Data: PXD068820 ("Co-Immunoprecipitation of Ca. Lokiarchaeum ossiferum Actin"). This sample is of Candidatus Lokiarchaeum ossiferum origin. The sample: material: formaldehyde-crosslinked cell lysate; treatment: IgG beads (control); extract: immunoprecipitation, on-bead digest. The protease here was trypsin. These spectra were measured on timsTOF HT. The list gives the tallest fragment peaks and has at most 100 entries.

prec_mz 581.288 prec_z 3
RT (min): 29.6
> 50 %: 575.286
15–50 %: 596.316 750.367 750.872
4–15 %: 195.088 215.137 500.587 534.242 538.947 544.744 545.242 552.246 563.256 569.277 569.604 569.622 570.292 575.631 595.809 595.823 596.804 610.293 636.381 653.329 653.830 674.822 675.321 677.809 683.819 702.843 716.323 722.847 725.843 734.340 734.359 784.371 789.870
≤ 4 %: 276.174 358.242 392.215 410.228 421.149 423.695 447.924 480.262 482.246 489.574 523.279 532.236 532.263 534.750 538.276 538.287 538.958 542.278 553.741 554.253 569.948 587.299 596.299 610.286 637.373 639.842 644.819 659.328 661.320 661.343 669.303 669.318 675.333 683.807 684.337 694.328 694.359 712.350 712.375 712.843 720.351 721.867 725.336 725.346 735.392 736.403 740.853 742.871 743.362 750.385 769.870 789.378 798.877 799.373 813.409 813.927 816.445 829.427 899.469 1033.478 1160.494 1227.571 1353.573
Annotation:
y4	523.279
y5	636.381
y10(2+)	595.809
y11(2+)	653.329
y12(2+)	721.867
y13(2+)	750.367
y14(3+)	538.276
b5	552.246
b10(2+)	553.741
b11(2+)	610.286
b12(2+)	683.819
b13(2+)	734.340
y6-NH3	734.359
y10-NH3(2+)	587.299
y11-NH3(2+)	644.819
y12-H2O(2+)	712.843
b10-H2O(2+)	544.744
b10-NH3(2+)	545.242
b12-H2O(2+)	674.822
b12-NH3(2+)	675.321
b13-H2O(2+)	725.346
b13-NH3(2+)	725.843
b14-H2O(2+)	789.378
b14-NH3(2+)	789.870
a2	215.137
precursor-H2O(3+)	575.286
int. GH	195.088
y13(2+) M+1	750.872
Best candidate: EIGHDGPREDLFTQK
Confidence: 99%
Theoretical neutral mass: 1740.8431 Da; Bond coverage: 9 of 14; Protein match: Methionine aminopeptidase 1, mitochondrial (NEF87_004617, A0ABY6HXT1); Precursor neutral mass: 1740.842 Da